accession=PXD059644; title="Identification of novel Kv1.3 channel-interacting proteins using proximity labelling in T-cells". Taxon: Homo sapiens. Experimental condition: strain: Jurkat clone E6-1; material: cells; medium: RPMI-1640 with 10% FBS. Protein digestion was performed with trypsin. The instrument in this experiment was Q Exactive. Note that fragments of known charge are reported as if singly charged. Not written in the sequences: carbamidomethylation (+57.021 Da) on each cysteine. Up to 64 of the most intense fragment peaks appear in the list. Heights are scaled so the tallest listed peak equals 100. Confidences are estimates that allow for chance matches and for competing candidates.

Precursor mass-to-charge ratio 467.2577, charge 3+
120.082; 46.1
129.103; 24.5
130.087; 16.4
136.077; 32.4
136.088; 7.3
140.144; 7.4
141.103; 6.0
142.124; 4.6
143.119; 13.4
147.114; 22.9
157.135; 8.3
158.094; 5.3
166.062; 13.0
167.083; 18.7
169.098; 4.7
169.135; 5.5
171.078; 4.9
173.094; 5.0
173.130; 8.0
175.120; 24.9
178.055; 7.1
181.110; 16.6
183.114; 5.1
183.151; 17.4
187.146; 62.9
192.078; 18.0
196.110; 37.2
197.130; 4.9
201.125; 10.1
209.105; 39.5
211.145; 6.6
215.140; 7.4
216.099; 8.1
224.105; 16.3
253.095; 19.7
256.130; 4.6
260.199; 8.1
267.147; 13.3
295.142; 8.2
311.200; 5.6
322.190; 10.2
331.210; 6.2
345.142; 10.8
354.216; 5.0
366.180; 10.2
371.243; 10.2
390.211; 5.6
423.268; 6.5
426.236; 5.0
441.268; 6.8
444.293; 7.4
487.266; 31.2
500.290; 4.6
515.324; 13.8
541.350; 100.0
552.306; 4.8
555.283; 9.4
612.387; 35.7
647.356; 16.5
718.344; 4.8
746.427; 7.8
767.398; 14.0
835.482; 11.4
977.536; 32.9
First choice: TLAHPISQEYLK
Confidence: 99%
Modifications: none; Chemical formula: C64H102N16O19; Monoisotopic mass: 1398.7507 Da; Mass error: +0.4 ppm; Matched intensity: 28%; Bond coverage: 6 of 11; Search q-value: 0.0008; Protein match: Conserved oligomeric Golgi complex subunit 1 (COG1, Q8WTW3); Residues: 337-348; Taxon: Homo sapiens; Precursor neutral mass: 1398.751 Da; Order not shown by the fragments: T1-L2, A3-H4, P5-I6, S7-Q8, E9-Y10
Fragment assignments: 129.103 -> y1-H2O, 130.087 -> y1-NH3, 136.077 -> Imm-Y, 147.114 -> y1, 187.146 -> a2, 197.130 -> b2-H2O, 215.140 -> b2, 260.199 -> y2, 322.190 -> internal LAH, 345.142 -> internal SQE, 426.236 -> internal PISQ, 552.306 -> y4, 555.283 -> internal PISQE, 718.344 -> internal PISQEY, 767.398 -> y6, 977.536 -> y8